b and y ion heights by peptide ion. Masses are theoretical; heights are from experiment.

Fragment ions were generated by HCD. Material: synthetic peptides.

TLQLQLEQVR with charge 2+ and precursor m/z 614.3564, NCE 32
175.119 15 (y1); 215.139 35 (b2); 274.187 9 (y2); 322.690 1 (y5 2+); 343.198 41 (b3); 386.719 2 (y6 2+);
402.246 23 (y3); 443.261 1 (y7 2+); 456.282 8 (b4); 507.291 4 (y8 2+); 531.289 42 (y4); 563.833 1 (y9 2+);
584.340 3 (b5); 644.373 63 (y5); 697.424 1 (b6); 772.431 86 (y6); 885.515 100 (y7); 1013.574 66 (y8);
1126.658 1 (y9)

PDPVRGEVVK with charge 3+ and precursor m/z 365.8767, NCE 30
147.113 57 (y1); 213.087 28 (b2); 246.181 13 (y2); 376.190 15 (b7 2+); 425.725 11 (b8 2+); 442.272 100 (y8 2+);
499.785 27 (y9 2+); 751.373 11 (b7); 850.442 6 (b8)

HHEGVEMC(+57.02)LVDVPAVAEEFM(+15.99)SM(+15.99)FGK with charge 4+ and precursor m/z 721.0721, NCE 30
147.113 18 (y1); 204.134 11 (y2); 275.125 9 (b2); 345.154 15 (b6 2+); 351.203 18 (y3); 440.191 10 (y7 2+);
461.189 13 (b4); 490.689 48 (b8 2+); 547.231 39 (b9 2+); 585.270 16 (y5); 654.279 100 (b11 2+); 654.286 100 (y11 2+);
689.300 18 (b6); 703.813 44 (b12 2+); 738.331 36 (y13 2+); 787.858 11 (b14 2+); 820.341 18 (b7); 879.374 14 (y7);
980.371 15 (b8); 1008.417 14 (y8); 1208.496 32 (y10)

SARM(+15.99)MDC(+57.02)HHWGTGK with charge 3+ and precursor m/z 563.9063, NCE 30
147.113 31 (y1); 159.076 7 (b2); 204.134 26 (y2); 305.182 9 (y3); 315.178 6 (b3); 343.174 44 (y6 2+);
362.203 33 (y4); 411.704 18 (y7 2+); 491.719 100 (y8 2+); 503.189 13 (b8 2+); 548.283 62 (y5); 571.718 41 (b9 2+);
664.758 13 (b10 2+); 685.342 56 (y6); 693.268 13 (b11 2+); 708.280 73 (b6); 743.792 8 (b12 2+); 772.303 29 (b13 2+);
868.311 18 (b7); 1005.370 28 (b8)

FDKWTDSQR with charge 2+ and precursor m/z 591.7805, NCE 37
175.119 18 (y1); 263.103 4 (b2); 303.178 2 (y2); 390.210 52 (y3); 460.733 9 (y7 2+); 505.237 17 (y4);
518.246 3 (y8 2+); 577.277 9 (b4); 606.284 85 (y5); 792.363 100 (y6); 793.352 27 (b6); 920.458 15 (y7);
1035.485 6 (y8)

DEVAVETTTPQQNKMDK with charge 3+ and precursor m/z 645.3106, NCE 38
147.113 10 (y1); 245.077 100 (b2); 262.140 10 (y2); 344.145 29 (b3); 393.180 7 (y3); 415.182 17 (b4);
494.748 24 (y8 2+); 514.251 2 (b5); 521.275 5 (y4); 545.271 5 (y9 2+); 635.318 9 (y5); 646.319 2 (y11 2+);
710.840 2 (y12 2+); 763.377 9 (y6); 891.435 5 (y7); 988.488 57 (y8); 1089.536 11 (y9); 1190.583 6 (y10);
1291.631 5 (y11); 1420.674 2 (y12)

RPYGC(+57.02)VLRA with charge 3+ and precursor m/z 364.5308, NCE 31
246.156 19 (y2); 254.161 80 (b2); 359.240 100 (y3); 417.224 31 (b3); 458.309 83 (y4); 474.246 61 (b4);
618.339 16 (y5); 634.277 24 (b5); 675.361 15 (y6)